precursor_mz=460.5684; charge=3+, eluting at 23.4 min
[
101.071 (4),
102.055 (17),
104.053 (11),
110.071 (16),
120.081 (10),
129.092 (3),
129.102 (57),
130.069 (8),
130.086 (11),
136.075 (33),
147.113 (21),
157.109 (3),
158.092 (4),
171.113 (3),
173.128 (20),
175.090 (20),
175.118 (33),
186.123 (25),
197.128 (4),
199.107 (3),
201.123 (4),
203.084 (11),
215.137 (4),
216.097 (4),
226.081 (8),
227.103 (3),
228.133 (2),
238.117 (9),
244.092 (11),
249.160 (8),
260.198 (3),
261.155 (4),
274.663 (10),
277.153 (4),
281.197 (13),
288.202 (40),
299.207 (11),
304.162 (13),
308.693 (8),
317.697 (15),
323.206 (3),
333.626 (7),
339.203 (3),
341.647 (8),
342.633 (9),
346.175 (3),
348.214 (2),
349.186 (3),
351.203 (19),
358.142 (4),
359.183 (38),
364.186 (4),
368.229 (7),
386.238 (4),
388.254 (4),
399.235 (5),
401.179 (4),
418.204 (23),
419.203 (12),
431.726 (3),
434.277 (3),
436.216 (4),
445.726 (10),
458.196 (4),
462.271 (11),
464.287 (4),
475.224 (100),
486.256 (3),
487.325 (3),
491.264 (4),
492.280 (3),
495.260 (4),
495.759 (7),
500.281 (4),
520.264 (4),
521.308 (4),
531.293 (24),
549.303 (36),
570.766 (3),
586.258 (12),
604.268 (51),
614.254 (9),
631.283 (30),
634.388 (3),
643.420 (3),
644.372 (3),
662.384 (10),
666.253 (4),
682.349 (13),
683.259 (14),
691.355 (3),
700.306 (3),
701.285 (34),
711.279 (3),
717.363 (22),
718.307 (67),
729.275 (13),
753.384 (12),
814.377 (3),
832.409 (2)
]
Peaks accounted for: 175.118 -> y1 | 304.162 -> y2 | 418.204 -> y3 | 475.224 -> y4 | 238.117 -> y4^2+ | 604.268 -> y5 | 718.307 -> y6 | 186.123 -> b2 | 299.207 -> b3 | 462.271 -> b4 | 549.303 -> b5 | 662.384 -> b6 | 157.109 -> y1-H2O | 158.092 -> y1-NH3 | 401.179 -> y3-NH3 | 458.196 -> y4-NH3 | 586.258 -> y5-H2O | 700.306 -> y6-H2O | 701.285 -> y6-NH3 | 814.377 -> y7-NH3 | 281.197 -> b3-H2O | 531.293 -> b5-H2O | 644.372 -> b6-H2O | 434.277 -> a4 | 521.308 -> a5 | 634.388 -> a6 | 173.128 -> internal SI-CO | 201.123 -> internal SI | 216.097 -> internal NE-CO | 226.081 -> internal NE-H2O | 228.133 -> internal IN | 244.092 -> internal NE | 249.160 -> internal IY-CO | 277.153 -> internal IY | 346.175 -> internal IYS-H2O | 364.186 -> internal IYS | 492.280 -> internal KIYS | 102.055 -> E immonium | 136.075 -> Y immonium
Candidate peptides:
1. GKIYSINEGNER (confident)
Formula: C58H94N18O21
Monoisotopic mass: 1378.6841 Da
Precursor mass error: -0.5 ppm
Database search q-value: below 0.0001
Source protein: Fructose-1,6-bisphosphatase isozyme 2 (100114529, A0A7M7IPB6)
Protein positions: 210-221
Organism: Nasonia vitripennis
Precursor neutral mass: 1378.683 Da
Residues the ladder does not order: G1-K2

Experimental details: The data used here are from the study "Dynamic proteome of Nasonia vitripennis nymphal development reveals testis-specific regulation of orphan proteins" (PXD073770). Sampled organism(s): Nasonia vitripennis. The proteins were cleaved with trypsin. The experiment used Q Exactive HF as its mass spectrometer.